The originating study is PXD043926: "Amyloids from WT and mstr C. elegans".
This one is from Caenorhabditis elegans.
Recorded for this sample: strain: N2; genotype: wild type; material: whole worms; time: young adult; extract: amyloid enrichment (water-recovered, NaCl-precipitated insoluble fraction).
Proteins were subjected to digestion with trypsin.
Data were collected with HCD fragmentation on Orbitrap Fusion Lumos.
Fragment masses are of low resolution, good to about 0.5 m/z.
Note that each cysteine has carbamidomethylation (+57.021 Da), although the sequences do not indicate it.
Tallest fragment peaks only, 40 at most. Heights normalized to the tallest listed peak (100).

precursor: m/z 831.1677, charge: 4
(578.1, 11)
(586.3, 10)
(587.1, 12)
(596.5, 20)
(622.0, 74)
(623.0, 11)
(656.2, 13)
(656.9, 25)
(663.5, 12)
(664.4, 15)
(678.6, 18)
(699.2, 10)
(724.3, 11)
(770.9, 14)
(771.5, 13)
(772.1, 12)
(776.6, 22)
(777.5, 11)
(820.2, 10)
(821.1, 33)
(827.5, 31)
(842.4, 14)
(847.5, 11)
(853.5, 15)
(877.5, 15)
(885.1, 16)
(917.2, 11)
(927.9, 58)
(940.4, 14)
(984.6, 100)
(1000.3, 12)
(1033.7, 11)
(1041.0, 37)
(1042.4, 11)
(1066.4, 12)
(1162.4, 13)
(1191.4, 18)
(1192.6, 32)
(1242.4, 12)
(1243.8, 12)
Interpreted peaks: y(7) at 842.4, y(10) +PHD at 1191.4, y(10) 2+ at 596.5, y(13) 2+ +HVL at 770.9, y(14) 2+ +V at 820.2, y(16) 2+ +TI at 927.9, y(18) 2+ +IL at 1041.0, b(5) at 724.3, b(6) +E at 853.5, b(7) +F at 1000.3, b(9) 2+ +GN at 586.3, b(10) +A at 1242.4, b(10) 2+ at 622.0, b(18) 2+ at 1066.4, b(21) 3+ +PHD at 827.5, y(8)-NH3 at 940.4
Top candidate: FRQEYEFGNAILTIVHVLPHDSGVYTCR (prob. 90%)
Molecular formula: C150H225N41O43S
Error: +0.5 ppm
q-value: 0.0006
Protein's organism: Caenorhabditis elegans
Stretches of unproven order: F1-Y5, G8-N9, T13-I14, H16-L18, P19-D21, S22-R28